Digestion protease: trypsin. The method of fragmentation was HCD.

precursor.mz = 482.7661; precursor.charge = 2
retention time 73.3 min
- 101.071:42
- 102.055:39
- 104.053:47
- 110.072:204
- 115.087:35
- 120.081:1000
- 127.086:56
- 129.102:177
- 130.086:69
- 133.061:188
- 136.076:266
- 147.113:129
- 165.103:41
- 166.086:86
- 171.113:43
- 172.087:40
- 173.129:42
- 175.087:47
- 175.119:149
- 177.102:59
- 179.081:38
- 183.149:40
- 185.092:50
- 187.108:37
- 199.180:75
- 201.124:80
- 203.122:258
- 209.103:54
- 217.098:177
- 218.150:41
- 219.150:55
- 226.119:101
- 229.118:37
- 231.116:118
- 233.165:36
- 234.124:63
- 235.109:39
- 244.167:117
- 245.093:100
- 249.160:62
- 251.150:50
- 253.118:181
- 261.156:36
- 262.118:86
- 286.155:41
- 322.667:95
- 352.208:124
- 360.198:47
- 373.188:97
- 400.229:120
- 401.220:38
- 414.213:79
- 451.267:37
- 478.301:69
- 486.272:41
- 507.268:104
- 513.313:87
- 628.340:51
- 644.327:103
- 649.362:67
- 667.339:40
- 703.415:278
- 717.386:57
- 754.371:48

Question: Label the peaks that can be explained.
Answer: immonium Q 101.07; immonium F 120.08; y1-H2O 129.10; y1-NH3 130.09; y1 147.11; y2-NH3 201.12; y2 218.15; a2 234.12; b2-NH3 245.09; b2 262.12; y6²⁺ 352.21; PQF internal 373.19; y4 478.30; PQFL internal 486.27; y6 703.42

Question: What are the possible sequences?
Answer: FNPQFLAK
How sure: 95%

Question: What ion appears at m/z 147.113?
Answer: m/z 147.113 is labelled y1, which refers to the last residue (K), charge 1+.

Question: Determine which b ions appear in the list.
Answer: b2.

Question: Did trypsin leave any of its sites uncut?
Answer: Count: 0.